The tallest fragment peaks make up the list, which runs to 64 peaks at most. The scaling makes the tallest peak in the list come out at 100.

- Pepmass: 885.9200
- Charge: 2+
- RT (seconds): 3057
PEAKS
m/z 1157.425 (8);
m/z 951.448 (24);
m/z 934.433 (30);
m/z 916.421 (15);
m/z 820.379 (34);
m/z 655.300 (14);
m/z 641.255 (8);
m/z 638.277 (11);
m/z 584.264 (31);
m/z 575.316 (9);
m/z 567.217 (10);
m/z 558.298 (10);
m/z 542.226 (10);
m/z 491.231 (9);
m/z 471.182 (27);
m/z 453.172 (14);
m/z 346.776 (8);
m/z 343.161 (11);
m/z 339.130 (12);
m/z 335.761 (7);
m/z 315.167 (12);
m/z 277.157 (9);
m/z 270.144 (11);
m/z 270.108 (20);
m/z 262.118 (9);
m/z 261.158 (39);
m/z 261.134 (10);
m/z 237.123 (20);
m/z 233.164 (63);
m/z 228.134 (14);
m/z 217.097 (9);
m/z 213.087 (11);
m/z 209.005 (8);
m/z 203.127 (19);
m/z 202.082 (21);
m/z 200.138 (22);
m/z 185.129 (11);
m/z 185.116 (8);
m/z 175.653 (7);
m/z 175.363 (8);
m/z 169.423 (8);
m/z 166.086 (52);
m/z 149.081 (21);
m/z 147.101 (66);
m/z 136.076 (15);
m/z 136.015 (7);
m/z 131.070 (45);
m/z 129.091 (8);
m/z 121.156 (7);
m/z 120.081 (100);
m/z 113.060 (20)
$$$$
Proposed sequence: FLSNLDFNPDGSNLAF
Confidence: 0.90
Modifications: none
Molecular formula: C81H115N19O26
Precursor error: -0.3 ppm
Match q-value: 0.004
Termini: one end was not made by the enzyme
Order not fixed by the main ion series: F1-L2, S3-L5, D6-F7, P9-L14
Fragment ions:
- imm(F), 120.081
- y1, 166.086
- LA internal, 185.129
- NL-CO internal, 200.138
- SN internal, 202.082
- PD internal, 213.087
- NL internal, 228.134
- a2, 233.164
- y2, 237.123
- b2, 261.158
- FN internal, 262.118
- PDG internal, 270.108
- LSN internal, 315.167
- NLD internal, 343.161
- PDGSN internal, 471.182
- b5-NH3, 558.298
- b5, 575.316
- PDGSNL internal, 584.264
- y8, 820.379
- y9-H2O, 916.421
- y9, 934.433
- b8, 951.448

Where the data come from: The digest was prepared with trypsin. Which instrument and fragmentation? Q Exactive HF and HCD.